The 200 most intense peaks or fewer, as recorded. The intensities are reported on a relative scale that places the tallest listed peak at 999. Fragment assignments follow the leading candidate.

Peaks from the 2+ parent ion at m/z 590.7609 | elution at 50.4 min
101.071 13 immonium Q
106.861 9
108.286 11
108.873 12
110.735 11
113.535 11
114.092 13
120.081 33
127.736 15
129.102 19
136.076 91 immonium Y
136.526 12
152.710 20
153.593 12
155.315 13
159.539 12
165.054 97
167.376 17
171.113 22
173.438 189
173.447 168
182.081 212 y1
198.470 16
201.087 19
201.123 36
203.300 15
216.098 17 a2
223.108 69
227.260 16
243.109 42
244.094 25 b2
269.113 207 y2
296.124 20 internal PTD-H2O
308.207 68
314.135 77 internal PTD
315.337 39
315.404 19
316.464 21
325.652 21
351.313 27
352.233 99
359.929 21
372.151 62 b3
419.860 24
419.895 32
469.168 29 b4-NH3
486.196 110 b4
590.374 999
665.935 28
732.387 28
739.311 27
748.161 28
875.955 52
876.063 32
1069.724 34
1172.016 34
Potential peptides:
1) NEQNPTDISY [99%]
Formula: C49H73N13O21; Error: +2.4 ppm; Backbone bonds with an ion: 5 of 9; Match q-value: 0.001; Source protein: Vacuolar protein sorting-associated protein 33A (VPS33A, Q96AX1); Protein's organism: Homo sapiens; Stretches of unproven order: N1-E2, P5-I8

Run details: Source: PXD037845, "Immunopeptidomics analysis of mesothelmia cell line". The sample derives from Homo sapiens. Keep in mind that nobody digested this sample with a protease before measuring it. Run on Orbitrap Fusion.